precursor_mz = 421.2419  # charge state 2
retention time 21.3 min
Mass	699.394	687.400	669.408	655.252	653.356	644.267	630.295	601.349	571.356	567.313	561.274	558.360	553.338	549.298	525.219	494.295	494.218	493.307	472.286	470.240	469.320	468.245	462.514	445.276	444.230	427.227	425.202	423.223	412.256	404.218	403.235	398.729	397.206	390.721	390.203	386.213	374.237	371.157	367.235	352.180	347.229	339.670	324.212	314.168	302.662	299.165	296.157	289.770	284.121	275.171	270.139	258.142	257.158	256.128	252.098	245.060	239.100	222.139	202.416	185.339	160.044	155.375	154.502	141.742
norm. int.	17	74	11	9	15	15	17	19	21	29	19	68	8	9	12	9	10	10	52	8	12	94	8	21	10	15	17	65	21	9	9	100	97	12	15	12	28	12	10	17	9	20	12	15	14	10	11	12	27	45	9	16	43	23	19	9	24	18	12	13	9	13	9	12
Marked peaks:
| m/z | ion |
|---|---|
| 397.21 | b3 |
| 468.25 | b4 |
| 275.17 | y2 |
| 567.31 | b5 |
| 374.24 | y3 |
| 445.28 | y4 |
| 339.67 | b6-NH3(2+) |
| 258.14 | y2-NH3 |
| 549.30 | b5-H2O |
Best candidate: MHKAVQK
ID confidence: likely, 65%
Alternative assignments: none found

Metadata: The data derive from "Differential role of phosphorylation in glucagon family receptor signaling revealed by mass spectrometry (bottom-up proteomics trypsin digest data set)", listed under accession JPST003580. The sample comes from Homo sapiens. FreeStyle 293-F lysates; anti-FLAG (or streptavidin) enrichment on AssayMap Bravo; reduction, alkylation, trypsin/Lys-C digest; nanoElute C18 80 min gradient on timsTOF Pro, DDA-PASEF and DIA-PASEF; Mascot search and Skyline quantification. Recorded for this sample: strain: FreeStyle 293-F; material: cells; treatment: GIP (1-42); dose: 1 µM; time: 10 min. Cleavage enzyme: trypsin.